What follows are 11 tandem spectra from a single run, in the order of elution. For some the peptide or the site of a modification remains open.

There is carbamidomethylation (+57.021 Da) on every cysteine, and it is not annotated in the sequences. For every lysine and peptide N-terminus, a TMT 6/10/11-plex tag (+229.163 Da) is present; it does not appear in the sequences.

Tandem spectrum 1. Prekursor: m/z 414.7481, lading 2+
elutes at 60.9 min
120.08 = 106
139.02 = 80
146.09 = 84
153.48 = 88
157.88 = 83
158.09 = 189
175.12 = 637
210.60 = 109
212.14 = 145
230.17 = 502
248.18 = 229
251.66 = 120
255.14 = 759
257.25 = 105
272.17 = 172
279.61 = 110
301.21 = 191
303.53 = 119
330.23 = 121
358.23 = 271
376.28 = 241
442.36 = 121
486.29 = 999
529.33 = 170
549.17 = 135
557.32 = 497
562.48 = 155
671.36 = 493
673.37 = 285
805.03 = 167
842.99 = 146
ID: AGAGAPR 0.70
Observed mass: 827.482 Da
Fragment annotation:
- b4, 486.29
- y2-NH3, 255.14
- y1, 175.12
- tag ion, 230.17
- b5, 557.32
- b2, 358.23
- b1, 301.21
- y1-NH3, 158.09
- y2, 272.17
- a5, 529.33
- a2, 330.23

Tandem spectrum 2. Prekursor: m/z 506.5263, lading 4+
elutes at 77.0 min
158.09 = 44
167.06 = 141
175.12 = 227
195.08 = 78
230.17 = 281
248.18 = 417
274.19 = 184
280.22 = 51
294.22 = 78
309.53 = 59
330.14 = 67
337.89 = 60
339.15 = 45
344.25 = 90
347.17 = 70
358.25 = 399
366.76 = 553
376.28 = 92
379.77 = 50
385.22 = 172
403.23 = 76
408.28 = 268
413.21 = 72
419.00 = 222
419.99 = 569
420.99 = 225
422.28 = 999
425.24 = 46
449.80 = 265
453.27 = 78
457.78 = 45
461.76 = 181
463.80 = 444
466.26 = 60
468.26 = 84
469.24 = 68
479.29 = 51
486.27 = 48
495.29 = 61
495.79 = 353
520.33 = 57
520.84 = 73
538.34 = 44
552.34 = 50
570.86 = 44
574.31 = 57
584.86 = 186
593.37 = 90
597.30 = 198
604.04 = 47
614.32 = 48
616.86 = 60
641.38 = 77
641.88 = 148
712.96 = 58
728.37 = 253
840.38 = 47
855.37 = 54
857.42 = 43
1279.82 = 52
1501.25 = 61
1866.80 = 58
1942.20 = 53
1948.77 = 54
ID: KQQM[Oxidation]LEWEMAVR 0.90
Mods: oxidation on M4; Calculated mass: 2022.0796 Da; Protein match: Spectrin beta chain, non-erythrocytic 2 (SPTBN2, O15020); Protein positions: 1424-1435; Organism: Homo sapiens; Observed mass: 2022.076 Da; Stretches of unproven order: W7-A10
Fragment annotation:
- b3++, 422.28
- b2++, 358.25
- b4++, 495.79
- tag ion, 230.17
- y1, 175.12
- y2, 274.19
- b1++, 294.22
- b6++, 616.86
- b5++, 552.34
- y1-NH3, 158.09

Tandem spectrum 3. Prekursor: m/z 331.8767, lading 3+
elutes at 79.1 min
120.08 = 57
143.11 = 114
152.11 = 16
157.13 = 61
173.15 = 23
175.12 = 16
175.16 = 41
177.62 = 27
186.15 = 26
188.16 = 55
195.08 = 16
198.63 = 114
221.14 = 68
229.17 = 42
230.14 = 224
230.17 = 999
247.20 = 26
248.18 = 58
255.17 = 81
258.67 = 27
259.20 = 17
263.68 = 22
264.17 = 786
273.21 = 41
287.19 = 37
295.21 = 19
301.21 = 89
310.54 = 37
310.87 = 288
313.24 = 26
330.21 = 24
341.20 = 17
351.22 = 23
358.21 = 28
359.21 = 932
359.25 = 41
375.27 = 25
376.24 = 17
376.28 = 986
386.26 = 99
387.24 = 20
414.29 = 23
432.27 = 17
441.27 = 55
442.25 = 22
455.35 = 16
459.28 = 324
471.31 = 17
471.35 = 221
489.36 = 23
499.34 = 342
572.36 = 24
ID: no reliable match
Observed mass: 992.608 Da

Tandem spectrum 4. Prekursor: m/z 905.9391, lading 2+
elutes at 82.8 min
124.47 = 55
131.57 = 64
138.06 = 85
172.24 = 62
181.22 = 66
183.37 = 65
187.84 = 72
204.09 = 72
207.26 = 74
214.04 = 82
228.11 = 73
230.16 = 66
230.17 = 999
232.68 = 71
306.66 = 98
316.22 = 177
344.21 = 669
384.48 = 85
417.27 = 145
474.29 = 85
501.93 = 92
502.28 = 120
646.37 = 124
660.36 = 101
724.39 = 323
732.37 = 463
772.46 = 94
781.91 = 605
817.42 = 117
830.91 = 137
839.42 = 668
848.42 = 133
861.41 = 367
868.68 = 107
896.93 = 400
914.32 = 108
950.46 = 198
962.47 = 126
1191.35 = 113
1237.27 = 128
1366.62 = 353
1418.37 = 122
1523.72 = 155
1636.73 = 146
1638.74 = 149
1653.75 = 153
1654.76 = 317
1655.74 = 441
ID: NTGTEETKQDDD 0.98
Mods: only the fixed ones; Calculated mass: 1809.8634 Da; Protein match: Guanylate cyclase soluble subunit beta-1 (GUCY1B1, Q02153); Protein positions: 608-619; Organism: Homo sapiens; Observed mass: 1809.864 Da; Stretches of unproven order: T4-E5
Fragment annotation:
- tag ion, 230.17
- b1, 344.21
- b11++, 839.42
- b10++, 781.91
- b5, 732.37
- prec-H2O++, 896.93
- b6, 861.41
- y10, 1366.62
- b9++, 724.39
- y6, 950.46
- a1, 316.22
- a2, 417.27
- b11-NH3++, 830.91
- b7, 962.47
- b3, 502.28
- b8++, 660.36
- a3, 474.29

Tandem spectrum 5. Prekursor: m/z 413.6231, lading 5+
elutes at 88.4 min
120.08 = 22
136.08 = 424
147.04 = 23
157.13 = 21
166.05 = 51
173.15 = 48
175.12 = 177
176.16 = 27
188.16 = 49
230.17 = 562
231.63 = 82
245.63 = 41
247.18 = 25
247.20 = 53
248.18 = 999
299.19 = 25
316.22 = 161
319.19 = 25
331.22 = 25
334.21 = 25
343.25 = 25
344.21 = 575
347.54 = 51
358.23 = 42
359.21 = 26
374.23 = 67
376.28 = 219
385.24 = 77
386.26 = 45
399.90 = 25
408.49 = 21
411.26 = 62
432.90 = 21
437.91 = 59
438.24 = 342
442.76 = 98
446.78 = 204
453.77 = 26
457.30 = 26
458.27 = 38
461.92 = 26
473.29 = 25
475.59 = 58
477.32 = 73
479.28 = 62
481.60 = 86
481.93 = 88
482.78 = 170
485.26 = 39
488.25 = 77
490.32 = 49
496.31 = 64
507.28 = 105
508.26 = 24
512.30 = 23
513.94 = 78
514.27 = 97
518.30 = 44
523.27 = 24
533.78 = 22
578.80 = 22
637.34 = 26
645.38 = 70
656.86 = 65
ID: not identified
Observed mass: 2063.079 Da

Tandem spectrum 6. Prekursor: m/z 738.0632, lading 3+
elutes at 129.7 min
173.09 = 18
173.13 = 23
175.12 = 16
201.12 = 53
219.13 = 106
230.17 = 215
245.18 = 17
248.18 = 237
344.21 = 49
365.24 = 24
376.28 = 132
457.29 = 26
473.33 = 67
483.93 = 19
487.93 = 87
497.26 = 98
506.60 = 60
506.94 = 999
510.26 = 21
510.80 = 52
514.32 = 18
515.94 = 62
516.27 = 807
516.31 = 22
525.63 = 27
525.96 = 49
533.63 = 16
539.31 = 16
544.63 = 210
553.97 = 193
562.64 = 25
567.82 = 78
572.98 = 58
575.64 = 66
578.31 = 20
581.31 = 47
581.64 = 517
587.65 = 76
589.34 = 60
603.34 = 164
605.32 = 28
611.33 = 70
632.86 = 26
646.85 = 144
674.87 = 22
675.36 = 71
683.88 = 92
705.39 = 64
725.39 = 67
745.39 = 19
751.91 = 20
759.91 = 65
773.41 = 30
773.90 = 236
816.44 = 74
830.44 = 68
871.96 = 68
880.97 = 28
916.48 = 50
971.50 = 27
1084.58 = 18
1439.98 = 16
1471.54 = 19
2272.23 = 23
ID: none found
Observed mass: 2211.168 Da

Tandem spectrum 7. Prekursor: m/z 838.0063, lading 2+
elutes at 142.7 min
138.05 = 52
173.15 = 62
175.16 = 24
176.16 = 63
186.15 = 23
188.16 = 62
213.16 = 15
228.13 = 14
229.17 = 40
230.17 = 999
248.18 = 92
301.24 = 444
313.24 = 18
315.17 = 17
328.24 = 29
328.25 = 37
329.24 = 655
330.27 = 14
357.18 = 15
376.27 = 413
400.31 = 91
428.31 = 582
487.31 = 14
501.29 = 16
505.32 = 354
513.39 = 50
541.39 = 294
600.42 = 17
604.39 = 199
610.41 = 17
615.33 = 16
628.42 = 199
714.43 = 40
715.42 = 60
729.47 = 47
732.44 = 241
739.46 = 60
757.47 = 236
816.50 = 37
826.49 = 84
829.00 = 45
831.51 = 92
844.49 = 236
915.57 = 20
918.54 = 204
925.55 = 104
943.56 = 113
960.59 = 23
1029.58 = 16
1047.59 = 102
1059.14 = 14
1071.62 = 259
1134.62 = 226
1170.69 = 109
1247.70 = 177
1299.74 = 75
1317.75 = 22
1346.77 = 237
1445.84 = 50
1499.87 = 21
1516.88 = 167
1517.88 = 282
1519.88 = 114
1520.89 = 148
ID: VVLSESVQVEK 0.99
Mods: only the fixed ones; Calculated mass: 1673.9969 Da; Protein match: Periplakin (PPL, O60437); Protein positions: 1499-1509; Organism: Homo sapiens; Observed mass: 1673.998 Da; Stretches of unproven order: none
Fragment annotation:
- tag ion, 230.17
- b1, 329.24
- b2, 428.31
- a1, 301.24
- y1, 376.27
- y2, 505.32
- b3, 541.39
- b8, 1071.62
- y4, 732.44
- y10, 1346.77
- b5, 757.47
- b6, 844.49
- y8, 1134.62
- y6, 918.54
- y3, 604.39
- b4, 628.42
- y9, 1247.70
- b7, 943.56
- b9, 1170.69
- b7-H2O, 925.55
- y7, 1047.59
- y5, 831.51
- a2, 400.31
- b6-H2O, 826.49
- b10, 1299.74
- b5-H2O, 739.46
- y4-NH3, 715.42
- a3, 513.39
- a5, 729.47
- prec-H2O++, 829.00
- y4-H2O, 714.43
- a6, 816.50
- a7, 915.57
- int(SVQ), 315.17
- a4, 600.42
- b4-H2O, 610.41
- y7-H2O, 1029.58
- int(VL), 213.16
- int(QVE), 357.18
- int(VQ), 228.13
- y2-H2O, 487.31

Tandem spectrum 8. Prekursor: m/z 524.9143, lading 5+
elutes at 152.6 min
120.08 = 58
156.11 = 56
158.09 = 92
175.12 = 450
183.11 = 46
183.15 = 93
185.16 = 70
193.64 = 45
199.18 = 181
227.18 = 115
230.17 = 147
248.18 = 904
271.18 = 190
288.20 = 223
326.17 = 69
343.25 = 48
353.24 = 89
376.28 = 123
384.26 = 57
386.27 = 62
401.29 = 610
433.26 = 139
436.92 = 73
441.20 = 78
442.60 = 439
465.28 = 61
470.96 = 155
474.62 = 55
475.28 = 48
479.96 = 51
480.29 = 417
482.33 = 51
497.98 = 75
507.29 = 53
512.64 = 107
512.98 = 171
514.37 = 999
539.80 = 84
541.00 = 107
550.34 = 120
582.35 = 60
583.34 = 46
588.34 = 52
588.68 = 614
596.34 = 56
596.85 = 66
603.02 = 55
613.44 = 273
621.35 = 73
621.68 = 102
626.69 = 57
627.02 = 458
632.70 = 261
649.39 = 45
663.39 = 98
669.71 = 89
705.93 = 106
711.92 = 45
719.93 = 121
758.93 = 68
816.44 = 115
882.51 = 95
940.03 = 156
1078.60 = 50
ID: no peptide assigned
Observed mass: 2619.535 Da

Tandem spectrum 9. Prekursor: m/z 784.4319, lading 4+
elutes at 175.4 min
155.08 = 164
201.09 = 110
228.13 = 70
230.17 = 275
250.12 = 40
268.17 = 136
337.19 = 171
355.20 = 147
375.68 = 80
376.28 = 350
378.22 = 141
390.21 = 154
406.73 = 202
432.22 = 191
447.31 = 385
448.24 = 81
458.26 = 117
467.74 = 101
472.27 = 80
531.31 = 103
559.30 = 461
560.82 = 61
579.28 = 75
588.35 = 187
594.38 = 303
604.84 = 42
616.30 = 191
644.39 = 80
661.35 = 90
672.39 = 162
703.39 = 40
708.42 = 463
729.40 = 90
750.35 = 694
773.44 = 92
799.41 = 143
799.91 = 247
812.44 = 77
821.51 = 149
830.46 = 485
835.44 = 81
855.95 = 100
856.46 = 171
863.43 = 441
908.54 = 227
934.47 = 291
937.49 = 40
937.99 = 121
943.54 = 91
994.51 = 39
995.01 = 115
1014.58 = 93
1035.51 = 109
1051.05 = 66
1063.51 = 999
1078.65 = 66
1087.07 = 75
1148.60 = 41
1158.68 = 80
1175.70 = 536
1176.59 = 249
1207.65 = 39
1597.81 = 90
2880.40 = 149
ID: unassigned
Observed mass: 3133.698 Da

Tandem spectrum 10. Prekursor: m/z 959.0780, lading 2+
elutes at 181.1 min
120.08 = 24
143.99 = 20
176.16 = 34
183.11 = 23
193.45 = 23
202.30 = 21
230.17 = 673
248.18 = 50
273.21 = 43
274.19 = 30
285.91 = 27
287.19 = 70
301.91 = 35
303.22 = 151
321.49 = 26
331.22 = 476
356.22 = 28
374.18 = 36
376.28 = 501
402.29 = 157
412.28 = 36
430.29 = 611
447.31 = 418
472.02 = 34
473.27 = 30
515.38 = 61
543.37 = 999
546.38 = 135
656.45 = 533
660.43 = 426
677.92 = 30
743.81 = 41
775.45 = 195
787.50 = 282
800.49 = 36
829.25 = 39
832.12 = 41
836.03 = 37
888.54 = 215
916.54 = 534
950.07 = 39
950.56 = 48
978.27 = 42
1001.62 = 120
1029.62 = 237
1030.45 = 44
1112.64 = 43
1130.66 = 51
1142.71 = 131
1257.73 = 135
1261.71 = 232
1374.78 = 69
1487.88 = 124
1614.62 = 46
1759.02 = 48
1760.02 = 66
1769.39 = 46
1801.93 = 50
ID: unassigned
Observed mass: 1916.141 Da

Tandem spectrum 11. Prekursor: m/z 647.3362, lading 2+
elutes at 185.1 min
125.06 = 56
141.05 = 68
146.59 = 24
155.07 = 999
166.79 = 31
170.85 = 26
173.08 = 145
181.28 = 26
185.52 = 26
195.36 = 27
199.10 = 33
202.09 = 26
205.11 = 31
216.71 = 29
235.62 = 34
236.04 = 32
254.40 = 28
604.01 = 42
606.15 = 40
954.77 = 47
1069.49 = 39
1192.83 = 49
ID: not identified
Observed mass: 1292.658 Da

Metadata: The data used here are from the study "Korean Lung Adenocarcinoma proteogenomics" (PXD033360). The specimen is from Homo sapiens. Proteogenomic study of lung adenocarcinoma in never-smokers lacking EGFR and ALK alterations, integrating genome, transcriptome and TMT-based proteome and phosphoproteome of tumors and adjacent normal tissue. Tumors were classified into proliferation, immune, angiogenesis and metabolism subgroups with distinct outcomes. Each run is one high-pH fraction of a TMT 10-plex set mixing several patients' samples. Experimental condition: material: lung tissue; clinical group: never-smoker lung adenocarcinoma without EGFR or ALK alteration; extract: tryptic peptides, high-pH reversed-phase fraction, global proteome; fraction: 22. The proteins underwent trypsin digestion. Fragmentation was carried out by HCD, with Q Exactive as the instrument.